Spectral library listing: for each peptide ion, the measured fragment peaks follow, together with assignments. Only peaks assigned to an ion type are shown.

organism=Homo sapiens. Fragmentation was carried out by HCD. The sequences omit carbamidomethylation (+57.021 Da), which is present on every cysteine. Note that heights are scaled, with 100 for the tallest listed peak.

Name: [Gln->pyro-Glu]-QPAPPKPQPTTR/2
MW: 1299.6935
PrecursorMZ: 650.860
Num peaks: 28
141.103 3 int(PA-CO)
169.098 3 int(PA)
175.121 8 y1
181.098 1 a2
191.083 1 b2-H2O
195.115 1 int(PP)
209.094 1 b2
226.157 20 int(PK)
276.169 1 y2
323.210 47 int(PPK)
349.191 6 a4
377.185 8 b4
394.247 7 int(APPK)
457.245 4 y4-NH3
462.770 2 y8++
474.272 18 y4
511.297 35 y9++
546.817 3 y10++
548.323 7 int(PPKPQ)
602.332 3 b6
642.350 1 parent-NH3++
642.848 1 parent-NH3++ iso1
682.357 2 b7-NH3
699.384 100 b7
907.513 1 y8-NH3
924.532 24 y8
1021.593 2 y9
1092.629 3 y10
Chance of being right: 0.99